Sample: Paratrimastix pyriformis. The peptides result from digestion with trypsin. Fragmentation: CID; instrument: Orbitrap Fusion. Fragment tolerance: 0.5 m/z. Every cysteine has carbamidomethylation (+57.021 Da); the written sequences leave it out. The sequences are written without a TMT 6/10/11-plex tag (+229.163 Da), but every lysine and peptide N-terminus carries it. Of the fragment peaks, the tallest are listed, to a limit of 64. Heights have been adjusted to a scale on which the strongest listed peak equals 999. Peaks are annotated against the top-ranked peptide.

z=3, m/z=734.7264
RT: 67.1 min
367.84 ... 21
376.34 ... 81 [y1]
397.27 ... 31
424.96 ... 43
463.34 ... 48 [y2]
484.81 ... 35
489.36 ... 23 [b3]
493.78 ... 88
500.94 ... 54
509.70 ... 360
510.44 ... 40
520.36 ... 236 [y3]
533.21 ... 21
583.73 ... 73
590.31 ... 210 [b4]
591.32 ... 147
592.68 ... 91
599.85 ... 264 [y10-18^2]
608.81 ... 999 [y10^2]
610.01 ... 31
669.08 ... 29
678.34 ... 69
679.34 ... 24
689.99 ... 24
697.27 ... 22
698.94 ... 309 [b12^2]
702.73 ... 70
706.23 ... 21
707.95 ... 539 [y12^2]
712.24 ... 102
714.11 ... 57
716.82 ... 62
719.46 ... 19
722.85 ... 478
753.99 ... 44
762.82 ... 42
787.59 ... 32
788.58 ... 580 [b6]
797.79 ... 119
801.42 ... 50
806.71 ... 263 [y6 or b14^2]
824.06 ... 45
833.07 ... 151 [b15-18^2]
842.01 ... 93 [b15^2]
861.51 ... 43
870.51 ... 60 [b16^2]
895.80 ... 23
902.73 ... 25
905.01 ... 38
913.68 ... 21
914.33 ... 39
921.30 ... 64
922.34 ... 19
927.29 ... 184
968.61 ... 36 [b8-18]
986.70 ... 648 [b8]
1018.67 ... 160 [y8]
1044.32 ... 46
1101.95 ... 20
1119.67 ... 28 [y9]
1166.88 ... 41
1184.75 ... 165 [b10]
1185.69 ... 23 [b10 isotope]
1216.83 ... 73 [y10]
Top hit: ASTTPTPTPTPDQSAGSK - very high, 99%
Mods: only the fixed ones; Error: -0.3 ppm; Bond coverage: 10 of 17; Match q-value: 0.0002; Protein match: Structural maintenance of chromosomes protein 1 (PAPYR_10538, A0ABQ8U5Q9); Protein positions: 257-274; Residues the ladder does not order: A1-T3, P5-T6, P7-T8, P11-D12, Q13-A15